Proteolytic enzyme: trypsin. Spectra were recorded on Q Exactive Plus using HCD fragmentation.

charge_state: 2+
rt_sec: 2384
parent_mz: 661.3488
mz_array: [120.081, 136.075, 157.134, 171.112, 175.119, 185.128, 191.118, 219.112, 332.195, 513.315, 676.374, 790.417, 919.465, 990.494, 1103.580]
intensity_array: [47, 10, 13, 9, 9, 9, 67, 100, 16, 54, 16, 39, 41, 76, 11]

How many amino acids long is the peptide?
Number of residues: 12.

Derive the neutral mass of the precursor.
1320.683 Da, the result of (m/z minus 1.00728) times 2.

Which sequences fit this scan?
{"AFIAENYPAGLR": "99%"}

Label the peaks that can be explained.
175.119 y1, 513.315 y5, 676.374 y6, 790.417 y7, 919.465 y8, 990.494 y9, 1103.580 y10, 219.112 b2, 332.195 b3, 191.118 a2, 157.134 int IA-CO, 171.112 int GL, 185.128 int IA, 120.081 imm(F), 136.075 imm(Y)

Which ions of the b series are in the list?
b2 and b3.